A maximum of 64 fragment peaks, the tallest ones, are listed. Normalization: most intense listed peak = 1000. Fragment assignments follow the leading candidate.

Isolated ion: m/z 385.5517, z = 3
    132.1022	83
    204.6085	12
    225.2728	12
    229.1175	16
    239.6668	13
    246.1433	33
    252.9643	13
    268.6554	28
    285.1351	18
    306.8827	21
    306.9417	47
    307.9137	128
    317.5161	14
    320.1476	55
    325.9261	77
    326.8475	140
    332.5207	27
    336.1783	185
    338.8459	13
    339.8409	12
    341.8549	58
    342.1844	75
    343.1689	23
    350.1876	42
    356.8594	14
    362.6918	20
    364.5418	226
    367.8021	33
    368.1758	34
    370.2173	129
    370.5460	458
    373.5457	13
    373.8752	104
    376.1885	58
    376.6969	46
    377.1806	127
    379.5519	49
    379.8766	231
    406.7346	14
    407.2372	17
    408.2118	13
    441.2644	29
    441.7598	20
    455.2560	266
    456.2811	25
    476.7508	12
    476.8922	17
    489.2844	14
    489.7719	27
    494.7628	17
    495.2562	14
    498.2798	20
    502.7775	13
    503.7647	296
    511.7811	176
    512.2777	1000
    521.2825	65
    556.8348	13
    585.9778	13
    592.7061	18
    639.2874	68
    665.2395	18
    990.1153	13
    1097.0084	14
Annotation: y1 +L at 132.1022, y2 +N at 246.1433, y4 +PL at 456.2811, b3 +NRH at 408.2118, b3++ at 204.6085, b4++ +K at 268.6554, b5++ +Y at 350.1876, b7++ +PL at 455.2560, b8++ +N at 512.2777, y2-NH3 at 229.1175, b8-NH3++ at 503.7647, precursor-H2O+++ at 379.5519, precursor-NH3+++ at 379.8766
Putative peptide: NRHKYPLNL 99%
Elemental formula: C52H83N17O13
Monoisotopic mass: 1153.6356 Da
Error: -2.0 ppm
Bond coverage: 5 of 8
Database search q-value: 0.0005
Source protein: Protein lifeguard 4 (TMBIM4, Q9HC24)
Residues: 90-98
Species: Homo sapiens
Observed mass: 1153.633 Da

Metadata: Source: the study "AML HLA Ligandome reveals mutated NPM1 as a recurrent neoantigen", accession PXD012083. organism=Homo sapiens. Recorded for this sample: material: peripheral blood mononuclear cells; clinical group: acute myeloid leukemia; extract: HLA-bound peptides (immunoprecipitation). Note that the peptides were measured with no protease digestion. MS/MS fragmentation: CID.